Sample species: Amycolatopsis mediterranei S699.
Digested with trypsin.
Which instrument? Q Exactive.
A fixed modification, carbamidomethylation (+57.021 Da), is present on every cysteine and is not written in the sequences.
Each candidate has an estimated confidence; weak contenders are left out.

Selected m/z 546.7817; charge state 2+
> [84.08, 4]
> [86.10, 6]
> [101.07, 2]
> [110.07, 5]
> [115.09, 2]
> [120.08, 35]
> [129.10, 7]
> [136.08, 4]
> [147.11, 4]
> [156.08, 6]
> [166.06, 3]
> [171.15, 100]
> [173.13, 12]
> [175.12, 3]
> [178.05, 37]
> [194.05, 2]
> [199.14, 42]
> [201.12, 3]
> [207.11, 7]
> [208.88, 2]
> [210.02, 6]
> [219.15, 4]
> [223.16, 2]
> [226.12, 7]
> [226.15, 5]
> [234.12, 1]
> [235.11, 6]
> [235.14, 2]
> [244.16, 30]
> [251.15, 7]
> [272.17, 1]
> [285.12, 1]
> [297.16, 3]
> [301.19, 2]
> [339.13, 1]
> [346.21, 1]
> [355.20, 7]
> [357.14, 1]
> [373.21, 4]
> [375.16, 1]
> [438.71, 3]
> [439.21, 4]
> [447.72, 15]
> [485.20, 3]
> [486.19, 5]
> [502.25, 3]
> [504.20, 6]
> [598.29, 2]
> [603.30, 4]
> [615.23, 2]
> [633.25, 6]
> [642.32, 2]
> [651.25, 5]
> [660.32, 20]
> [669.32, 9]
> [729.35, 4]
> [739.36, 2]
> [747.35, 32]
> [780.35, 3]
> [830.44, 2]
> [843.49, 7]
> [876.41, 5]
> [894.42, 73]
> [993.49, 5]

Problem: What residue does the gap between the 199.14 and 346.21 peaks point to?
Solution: The residue matching the gap of 147.07 is phenylalanine (F), residue mass 147.07.

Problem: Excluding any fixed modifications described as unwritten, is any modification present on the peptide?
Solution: Modifications to report: none.

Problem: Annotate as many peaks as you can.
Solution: 147.11 [y1], 244.16 [y2], 373.21 [y3], 502.25 [y4], 603.30 [y5], 660.32 [y6], 747.35 [y7], 894.42 [y8], 447.72 [y8 2+], 993.49 [y9], 199.14 [b2], 346.21 [b3], 129.10 [y1-H2O], 226.15 [y2-H2O], 355.20 [y3-H2O], 729.35 [y7-H2O], 876.41 [y8-H2O], 438.71 [y8-H2O 2+], 171.15 [a2], 207.11 [internal FS-CO], 235.11 [internal FS], 84.08 [immonium K-NH3], 120.08 [immonium F]

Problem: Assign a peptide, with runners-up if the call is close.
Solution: VVFSGTEEPK - firm, 99%

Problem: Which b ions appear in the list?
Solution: b2 and b3.

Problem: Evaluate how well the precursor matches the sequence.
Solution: Theoretical m/z = 546.7822, thus error = -1.0 ppm.

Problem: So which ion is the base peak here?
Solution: The ion a2 accounts for m/z 171.15: the first 2 residues (VV), charge 1+, minus CO.

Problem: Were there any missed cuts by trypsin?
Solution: None were missed.